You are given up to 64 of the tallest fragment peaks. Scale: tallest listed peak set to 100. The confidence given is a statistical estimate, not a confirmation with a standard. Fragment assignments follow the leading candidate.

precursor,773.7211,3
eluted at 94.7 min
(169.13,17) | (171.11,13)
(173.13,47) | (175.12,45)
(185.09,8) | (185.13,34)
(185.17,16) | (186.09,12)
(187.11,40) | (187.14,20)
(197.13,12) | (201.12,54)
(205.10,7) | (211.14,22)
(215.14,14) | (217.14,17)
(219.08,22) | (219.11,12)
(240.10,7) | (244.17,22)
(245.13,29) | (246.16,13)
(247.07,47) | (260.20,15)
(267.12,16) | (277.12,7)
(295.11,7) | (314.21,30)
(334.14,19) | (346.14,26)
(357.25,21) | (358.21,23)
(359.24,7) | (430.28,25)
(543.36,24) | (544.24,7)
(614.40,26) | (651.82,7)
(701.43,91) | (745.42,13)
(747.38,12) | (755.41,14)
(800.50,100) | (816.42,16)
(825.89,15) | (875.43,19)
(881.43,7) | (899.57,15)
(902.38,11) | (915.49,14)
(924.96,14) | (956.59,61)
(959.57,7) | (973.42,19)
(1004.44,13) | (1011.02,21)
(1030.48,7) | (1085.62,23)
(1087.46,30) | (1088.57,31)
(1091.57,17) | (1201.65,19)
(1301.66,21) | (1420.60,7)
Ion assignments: 175.12 = y(1), 186.09 = internal-AGG, 219.08 = b(2), 246.16 = y(2), 334.14 = internal-GFE, 359.24 = y(3), 430.28 = y(4), 543.36 = y(5), 544.24 = b(12)^2, 614.40 = y(6), 701.43 = y(7), 800.50 = y(8), 899.57 = y(9), 902.38 = b(9), 956.59 = y(10), 973.42 = b(10), 1085.62 = y(11), 1087.46 = b(12), 1420.60 = b(15)
Putative peptide: SMTGHM[Oxidation]LGAAGGFEGVVSALALAR (secure, 98%)
Modifications: oxidation on M6
Molecular formula: C99H163N29O31S2
Theoretical neutral mass: 2318.1511 Da
Share of listed intensity explained: 40%
Backbone bonds with an ion: 15 of 23
Protein: 3-oxoacyl-[acyl-carrier-protein] synthase 2 (fabF, Q1D343)
Measured neutral mass: 2318.141 Da
Further peaks fit a co-eluting peptide: DMVLGELDVSMPLK (2+, m/z 773.90): 247.07 = b(2), 260.20 = y(2), 346.14 = b(3), 357.25 = y(3), 1088.57 = y(10), 1201.65 = y(11)

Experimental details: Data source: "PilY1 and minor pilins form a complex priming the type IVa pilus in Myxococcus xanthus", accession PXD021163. Biological source: Myxococcus xanthus DK 1622. Experimental condition: strain: DK1622 derivative. Digestion: trypsin. Source instrument: Q Exactive.